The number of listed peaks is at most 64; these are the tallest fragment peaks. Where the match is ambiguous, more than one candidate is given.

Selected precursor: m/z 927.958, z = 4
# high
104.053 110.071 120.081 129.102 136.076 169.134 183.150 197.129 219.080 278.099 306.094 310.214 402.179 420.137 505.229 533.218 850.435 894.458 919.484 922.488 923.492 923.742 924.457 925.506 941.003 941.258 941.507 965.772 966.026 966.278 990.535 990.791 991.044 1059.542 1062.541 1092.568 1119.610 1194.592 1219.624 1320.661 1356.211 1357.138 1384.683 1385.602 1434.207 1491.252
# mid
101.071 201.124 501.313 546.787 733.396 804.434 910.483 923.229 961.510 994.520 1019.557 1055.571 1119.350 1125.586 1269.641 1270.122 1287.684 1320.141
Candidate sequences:
1) MC[Propionamide]GGIPVIVETTAENGWKLTAEQFEEAMTPRTK (prob. 0.40)
2) anything else (prob. 0.60)
Labelled peaks: {"501.313": "y4", "733.396": "y6", "804.434": "y7", "1062.541": "y9", "1269.641": "y22^2+", "1320.141": "y23^2+", "1384.683": "y24^2+", "1434.207": "y25^2+", "1059.542": "y28^3+", "306.094": "b2", "420.137": "b4", "533.218": "b5", "941.507": "b9", "129.102": "y1-H2O", "923.492": "b9-H2O", "278.099": "a2", "505.229": "a5", "310.214": "int. IPV", "402.179": "int. C[Propionamide]GGI", "101.071": "imm(Q)", "104.053": "imm(M)", "120.081": "imm(F)"}

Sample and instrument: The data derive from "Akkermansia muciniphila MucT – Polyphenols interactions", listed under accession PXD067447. Sample source (organism): Akkermansia muciniphila ATCC BAA-835. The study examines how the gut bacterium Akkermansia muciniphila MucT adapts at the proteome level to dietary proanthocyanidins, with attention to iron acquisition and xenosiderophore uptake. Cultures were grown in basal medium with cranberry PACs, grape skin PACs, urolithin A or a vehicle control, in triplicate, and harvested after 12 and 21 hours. Experimental condition: strain: MucT (ATCC BAA-835); material: cells; medium: basal medium; treatment: vehicle control; time: 12 h. The peptides result from digestion with trypsin. Fragmentation was carried out by HCD, with Orbitrap Exploris 480 as the instrument.